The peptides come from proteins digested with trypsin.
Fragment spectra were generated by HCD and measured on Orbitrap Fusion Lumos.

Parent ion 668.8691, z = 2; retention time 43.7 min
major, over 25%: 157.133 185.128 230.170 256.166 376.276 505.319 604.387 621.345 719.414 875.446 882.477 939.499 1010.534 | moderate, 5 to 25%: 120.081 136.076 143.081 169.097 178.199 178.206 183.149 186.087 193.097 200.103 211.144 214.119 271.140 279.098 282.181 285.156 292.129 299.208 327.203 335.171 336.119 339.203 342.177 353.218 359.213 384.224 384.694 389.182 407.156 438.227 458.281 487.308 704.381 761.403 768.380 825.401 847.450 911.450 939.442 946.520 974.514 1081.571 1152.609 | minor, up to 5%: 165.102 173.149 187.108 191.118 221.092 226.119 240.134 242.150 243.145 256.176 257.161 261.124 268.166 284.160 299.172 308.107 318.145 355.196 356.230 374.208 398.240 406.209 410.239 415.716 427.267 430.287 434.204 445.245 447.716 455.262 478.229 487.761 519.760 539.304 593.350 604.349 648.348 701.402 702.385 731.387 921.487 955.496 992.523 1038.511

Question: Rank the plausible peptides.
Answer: ALAAAGYDVEK[TMT6plex], 99%

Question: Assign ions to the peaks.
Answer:
* 939.499 = y6
* 719.414 = y4
* 376.276 = y1
* 256.166 = b3
* 505.319 = y2
* 604.387 = y3
* 1010.534 = y7
* 185.128 = b2
* 230.170 = intact tag
* 157.133 = a2
* 882.477 = y5
* 327.203 = b4
* 136.076 = Y immonium
* 214.119 = int(AAA)
* 1081.571 = y8
* 336.119 = int(GYD)
* 143.081 = int(AA)
* 299.208 = a4
* 1152.609 = y9
* 407.156 = int(AGYD)
* 193.097 = int(GY-CO)
* 271.140 = int(AAAG)
* 487.308 = y2-H2O
* 200.103 = int(AAG)
* 292.129 = int(AGY)
* 279.098 = int(YD)
* 221.092 = int(GY)
* 701.402 = y4-H2O
* 398.240 = b5
* 702.385 = y4-NH3
* 455.262 = b6
* 427.267 = a6
* 921.487 = y6-H2O
* 992.523 = y7-H2O

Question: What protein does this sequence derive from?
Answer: Histone H1.2 (H1-2, P15864), residues 65 to 75; it is shared, with other genes numbering 4.

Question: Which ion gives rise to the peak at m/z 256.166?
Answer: m/z 256.166 corresponds to b3, i.e. the first 3 residues (ALA), charge 1+.

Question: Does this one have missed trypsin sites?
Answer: None present.

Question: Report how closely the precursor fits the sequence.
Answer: Calculated m/z: 668.8691; error: -0.1 ppm.